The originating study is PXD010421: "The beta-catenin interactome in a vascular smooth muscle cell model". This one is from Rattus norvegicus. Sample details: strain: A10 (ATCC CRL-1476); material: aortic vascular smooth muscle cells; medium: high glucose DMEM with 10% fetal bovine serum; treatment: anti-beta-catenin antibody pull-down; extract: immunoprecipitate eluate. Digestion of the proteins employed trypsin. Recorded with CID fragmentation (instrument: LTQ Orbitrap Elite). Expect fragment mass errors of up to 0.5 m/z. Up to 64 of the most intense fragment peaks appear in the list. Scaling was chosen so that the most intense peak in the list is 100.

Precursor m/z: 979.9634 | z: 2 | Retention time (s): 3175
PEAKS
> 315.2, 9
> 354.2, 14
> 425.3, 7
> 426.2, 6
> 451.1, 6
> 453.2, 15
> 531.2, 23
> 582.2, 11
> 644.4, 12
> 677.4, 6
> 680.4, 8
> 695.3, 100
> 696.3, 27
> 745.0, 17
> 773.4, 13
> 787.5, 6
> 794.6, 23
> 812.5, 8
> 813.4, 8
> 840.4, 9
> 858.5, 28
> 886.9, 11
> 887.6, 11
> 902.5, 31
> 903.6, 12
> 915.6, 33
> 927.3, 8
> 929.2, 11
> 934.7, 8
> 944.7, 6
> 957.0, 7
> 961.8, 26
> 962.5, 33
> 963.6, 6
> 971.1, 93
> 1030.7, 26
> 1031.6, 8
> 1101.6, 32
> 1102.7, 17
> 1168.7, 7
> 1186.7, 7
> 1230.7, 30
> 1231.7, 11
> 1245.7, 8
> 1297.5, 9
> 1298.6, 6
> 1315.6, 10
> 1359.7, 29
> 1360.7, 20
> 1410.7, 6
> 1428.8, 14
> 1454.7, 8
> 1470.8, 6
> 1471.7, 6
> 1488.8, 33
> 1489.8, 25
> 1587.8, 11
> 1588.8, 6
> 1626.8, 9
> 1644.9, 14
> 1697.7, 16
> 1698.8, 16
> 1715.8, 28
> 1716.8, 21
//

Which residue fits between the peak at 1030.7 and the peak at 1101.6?
Observed 70.9, residue mass 71.0, matched to alanine (A).

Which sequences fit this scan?
EGGGAVEEEAKEEISEAPK (99%)

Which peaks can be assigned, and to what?
315.2 y(3); 354.2 b(5)-H2O; 453.2 b(6)-H2O; 531.2 y(5); 582.2 b(7)-H2O; 644.4 y(6); 680.4 y(12)++; 745.0 y(13)++; 773.4 y(7); 794.6 y(14)++; 840.4 b(9)-H2O; 886.9 y(17)++; 902.5 y(8); 903.6 y(8) isotope; 915.6 y(18)++; 929.2 b(10); 971.1 precursor-H2O++; 1030.7 y(9); 1031.6 y(9) isotope; 1101.6 y(10); 1102.7 y(10) isotope; 1168.7 b(12)-H2O; 1186.7 b(12); 1230.7 y(11); 1231.7 y(11) isotope; 1297.5 b(13)-H2O; 1315.6 b(13); 1359.7 y(12); 1360.7 y(12) isotope; 1410.7 b(14)-H2O; 1428.8 b(14); 1470.8 y(13)-H2O; 1488.8 y(13); 1489.8 y(13) isotope; 1587.8 y(14); 1588.8 y(14) isotope; 1626.8 b(16)-H2O; 1644.9 b(16); 1697.7 b(17)-H2O or y(16)-H2O; 1715.8 y(16) or b(17)